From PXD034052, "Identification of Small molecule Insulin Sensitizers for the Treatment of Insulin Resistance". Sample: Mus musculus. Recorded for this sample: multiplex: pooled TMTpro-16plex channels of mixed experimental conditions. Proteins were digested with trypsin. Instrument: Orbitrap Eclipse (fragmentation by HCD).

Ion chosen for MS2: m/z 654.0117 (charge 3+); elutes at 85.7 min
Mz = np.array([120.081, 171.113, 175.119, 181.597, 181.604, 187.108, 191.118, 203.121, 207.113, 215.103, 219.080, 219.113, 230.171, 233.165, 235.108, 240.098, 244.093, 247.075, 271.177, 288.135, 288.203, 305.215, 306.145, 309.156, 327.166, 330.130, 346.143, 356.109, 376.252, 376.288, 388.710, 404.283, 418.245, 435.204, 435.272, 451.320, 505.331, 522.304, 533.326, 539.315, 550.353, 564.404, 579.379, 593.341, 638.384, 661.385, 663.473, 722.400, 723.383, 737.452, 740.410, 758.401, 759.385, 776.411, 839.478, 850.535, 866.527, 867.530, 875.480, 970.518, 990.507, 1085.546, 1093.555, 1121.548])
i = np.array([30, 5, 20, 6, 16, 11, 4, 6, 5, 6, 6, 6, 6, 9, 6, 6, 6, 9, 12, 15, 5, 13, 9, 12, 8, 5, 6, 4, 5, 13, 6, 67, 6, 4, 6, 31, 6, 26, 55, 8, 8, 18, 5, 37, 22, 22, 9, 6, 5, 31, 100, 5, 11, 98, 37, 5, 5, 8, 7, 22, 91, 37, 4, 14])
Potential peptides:
1) (+304.21)-VEQDVDMVFASFIR 99%
Precursor error: +1.9 ppm
Matched intensity: 78%
Backbone bonds with an ion: 13 of 13
Species: Mus musculus
Measured neutral mass: 1959.013 Da
Termini: one end was not made by the enzyme
Residues whose order the peaks leave open: none
Fragment ions: 175.119 -> y1, 288.203 -> y2, 435.272 -> y3, 522.304 -> y4, 593.341 -> y5, 740.410 -> y6, 839.478 -> y7, 970.518 -> y8, 1085.546 -> y9, 404.283 -> b1, 533.326 -> b2, 661.385 -> b3, 776.411 -> b4, 875.480 -> b5, 990.507 -> b6, 1121.548 -> b7, 271.177 -> y2-NH3, 418.245 -> y3-NH3, 722.400 -> y6-H2O, 723.383 -> y6-NH3, 758.401 -> b4-H2O, 759.385 -> b4-NH3, 376.288 -> a1, 505.331 -> a2, 1093.555 -> a7, 187.108 -> int. DV-CO, 191.118 -> int. FA-CO, 207.113 -> int. SF-CO, 215.103 -> int. DV, 219.080 -> int. DM-CO, 219.113 -> int. FA, 235.108 -> int. SF, 244.093 -> int. QD, 247.075 -> int. DM, 288.135 -> int. FAS-H2O, 306.145 -> int. FAS, 330.130 -> int. DVD, 346.143 -> int. VDM, 120.081 -> F immonium, 305.215 -> cleaved tag